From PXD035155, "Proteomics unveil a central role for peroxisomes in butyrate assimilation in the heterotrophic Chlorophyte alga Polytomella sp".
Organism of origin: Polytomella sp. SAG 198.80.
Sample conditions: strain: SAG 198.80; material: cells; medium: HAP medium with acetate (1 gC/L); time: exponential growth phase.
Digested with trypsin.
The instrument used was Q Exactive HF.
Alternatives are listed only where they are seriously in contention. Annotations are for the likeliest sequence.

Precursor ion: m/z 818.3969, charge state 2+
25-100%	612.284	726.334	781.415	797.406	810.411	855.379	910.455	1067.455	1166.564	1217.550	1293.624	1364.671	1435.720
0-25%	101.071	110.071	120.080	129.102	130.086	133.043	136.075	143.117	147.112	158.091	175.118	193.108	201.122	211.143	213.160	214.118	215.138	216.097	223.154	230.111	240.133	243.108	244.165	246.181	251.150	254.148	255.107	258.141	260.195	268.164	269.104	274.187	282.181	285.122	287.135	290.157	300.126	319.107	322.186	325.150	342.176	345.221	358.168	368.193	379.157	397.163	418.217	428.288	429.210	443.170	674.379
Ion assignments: imm(F) (120.080), imm(C(cam)) (133.043), y1-NH3 (158.091), y1 (175.118), y2 (322.186), y9++ (612.284), y5 (726.334), b7 (781.415), y6 (855.379), b8 (910.455), y8 (1067.455)
Candidate peptides: {"ALIDRPDEPFC(+57.02)FR": "near certain, 99%"}
Monoisotopic mass: 1634.7875 Da
Precursor mass error: -5.0 ppm
Explained intensity: 32%
Cleavages seen: 6 of 12
Protein: PUA domain-containing protein (PPAR00522_LOCUS5753, A0A7S0UQT4)
Observed mass: 1634.779 Da